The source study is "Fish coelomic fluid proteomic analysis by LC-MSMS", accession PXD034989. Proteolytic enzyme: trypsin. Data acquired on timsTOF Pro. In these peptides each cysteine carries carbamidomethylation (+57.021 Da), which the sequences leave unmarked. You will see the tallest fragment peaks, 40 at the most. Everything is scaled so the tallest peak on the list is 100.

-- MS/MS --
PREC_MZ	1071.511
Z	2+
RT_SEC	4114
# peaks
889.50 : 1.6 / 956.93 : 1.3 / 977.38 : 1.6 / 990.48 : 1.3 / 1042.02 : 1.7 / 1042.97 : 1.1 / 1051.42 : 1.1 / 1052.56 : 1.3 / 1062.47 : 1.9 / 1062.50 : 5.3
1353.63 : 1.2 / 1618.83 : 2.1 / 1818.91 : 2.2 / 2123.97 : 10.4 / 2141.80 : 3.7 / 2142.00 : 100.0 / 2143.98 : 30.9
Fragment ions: 889.50 -> y9+; 977.38 -> b9+; 1052.56 -> y10+; 1062.50 -> prec-H2O++; 1818.91 -> y18+; 2142.00 -> prec+
Peptide candidates:
- YCGSGPPEEIYSAGDSIVIK [60%]
- other [40%]
Neutral mass: 2141.007 Da